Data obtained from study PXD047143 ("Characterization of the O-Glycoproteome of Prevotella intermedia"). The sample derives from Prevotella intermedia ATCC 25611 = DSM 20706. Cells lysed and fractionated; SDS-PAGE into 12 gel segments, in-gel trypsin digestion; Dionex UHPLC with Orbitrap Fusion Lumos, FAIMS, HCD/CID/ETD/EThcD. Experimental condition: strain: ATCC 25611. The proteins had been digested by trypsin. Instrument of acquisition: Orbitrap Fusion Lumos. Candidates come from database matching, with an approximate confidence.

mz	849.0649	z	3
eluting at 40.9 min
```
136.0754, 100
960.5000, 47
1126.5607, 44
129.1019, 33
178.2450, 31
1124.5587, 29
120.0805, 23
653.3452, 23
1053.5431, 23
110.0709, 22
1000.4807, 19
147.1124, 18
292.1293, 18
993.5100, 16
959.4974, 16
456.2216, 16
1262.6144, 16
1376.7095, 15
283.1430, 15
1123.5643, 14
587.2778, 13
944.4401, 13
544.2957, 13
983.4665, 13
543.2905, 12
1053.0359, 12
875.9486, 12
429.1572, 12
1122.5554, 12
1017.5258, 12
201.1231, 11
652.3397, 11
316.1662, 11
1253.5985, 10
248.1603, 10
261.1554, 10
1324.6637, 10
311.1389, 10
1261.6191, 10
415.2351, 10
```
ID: GC(+57.02)QTVIGSDNFLMEGVHISHDTK, strong
Modifications: carbamidomethylation on C2
Formula: C107H169N31O37S2
Monoisotopic mass: 2544.1737 Da
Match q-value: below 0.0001
Protein's organism: Prevotella intermedia
Order not fixed by the main ion series: G1-V5, I6-L12, G15-I18, S19-D21
Fragment ions: 110.0709 immonium H, 120.0805 immonium F, 129.1019 y1-H2O, 147.1124 y1, 248.1603 y2, 429.1572 b4-H2O, 587.2778 y5, 993.5100 y9, 1000.4807 y18++, 1122.5554 y10, 1123.5643 y10 M+1, 1253.5985 y11